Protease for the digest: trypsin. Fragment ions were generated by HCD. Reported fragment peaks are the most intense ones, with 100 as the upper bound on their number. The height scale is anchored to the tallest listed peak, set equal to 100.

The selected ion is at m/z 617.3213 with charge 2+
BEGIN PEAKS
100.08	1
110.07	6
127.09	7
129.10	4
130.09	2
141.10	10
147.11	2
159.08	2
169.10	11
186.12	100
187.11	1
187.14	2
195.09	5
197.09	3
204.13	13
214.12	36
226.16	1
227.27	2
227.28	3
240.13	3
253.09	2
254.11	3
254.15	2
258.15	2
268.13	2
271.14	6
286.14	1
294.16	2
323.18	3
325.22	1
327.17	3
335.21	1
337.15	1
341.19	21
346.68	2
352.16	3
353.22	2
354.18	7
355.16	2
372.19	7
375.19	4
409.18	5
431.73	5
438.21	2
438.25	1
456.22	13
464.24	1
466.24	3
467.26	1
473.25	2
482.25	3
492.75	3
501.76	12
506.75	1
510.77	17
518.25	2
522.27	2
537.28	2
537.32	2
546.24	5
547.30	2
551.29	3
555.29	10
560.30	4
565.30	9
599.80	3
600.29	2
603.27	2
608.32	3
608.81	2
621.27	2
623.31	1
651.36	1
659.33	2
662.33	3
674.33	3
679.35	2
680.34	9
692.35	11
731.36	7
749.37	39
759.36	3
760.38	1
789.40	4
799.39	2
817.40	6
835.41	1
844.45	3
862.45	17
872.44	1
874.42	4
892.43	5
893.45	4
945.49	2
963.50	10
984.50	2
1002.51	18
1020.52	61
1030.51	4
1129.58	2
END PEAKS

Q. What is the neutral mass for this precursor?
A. 1232.628 Da. Working: subtract the proton mass 1.00728 from the m/z, then multiply by 2.

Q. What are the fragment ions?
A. 147.11 y1 +K, 204.13 y2 +G, 341.19 y3 +H, 456.22 y4 +D, 555.29 y5 +V, 692.35 y6 +H, 346.68 y6(2+), 749.37 y7 +G, 375.19 y7(2+), 862.45 y8 +I, 431.73 y8(2+), 963.50 y9 +T, 482.25 y9(2+), 1020.52 y10 +G, 510.77 y10(2+), 560.30 y11(2+) +V, 214.12 b2 +NV, 271.14 b3 +G, 372.19 b4 +T, 679.35 b7 +IGH, 893.45 b9 +VD, 1030.51 b10 +H, 129.10 y1-H2O, 130.09 y1-NH3, 187.11 y2-NH3, 323.18 y3-H2O, 438.21 y4-H2O, 537.28 y5-H2O, 674.33 y6-H2O, 731.36 y7-H2O, 844.45 y8-H2O, 945.49 y9-H2O, 473.25 y9-H2O(2+), 1002.51 y10-H2O, 501.76 y10-H2O(2+), 551.29 y11-H2O(2+), 197.09 b2-NH3, 254.11 b3-NH3, 354.18 b4-H2O, 355.16 b4-NH3, 467.26 b5-H2O, 662.33 b7-NH3, 506.75 b10-H2O(2+), 186.12 a2, 651.36 a7, 608.32 precursor-H2O(2+), 608.81 precursor-NH3(2+), 159.08 internal GT, 195.09 internal GH, 240.13 internal VGT-H2O, 253.09 internal DH, 258.15 internal VGT, 294.16 internal GHV, 352.16 internal HVD, 409.18 internal GHVD, 110.07 H immonium

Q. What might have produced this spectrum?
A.
#1 NVGTIGHVDHGK (confidence 99%)

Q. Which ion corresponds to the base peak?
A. The signal at m/z 186.12 is annotated a2: the first 2 residues (NV), charge 1+, minus CO.

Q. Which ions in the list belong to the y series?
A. y1, y2, y3, y4, y5, y6, y7, y8, y9, y10 and y11.

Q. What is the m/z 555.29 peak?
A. Ion: y5. m/z: 555.29. Corresponds to the last 5 residues (VDHGK), charge 1+.

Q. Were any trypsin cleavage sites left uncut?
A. Zero missed sites.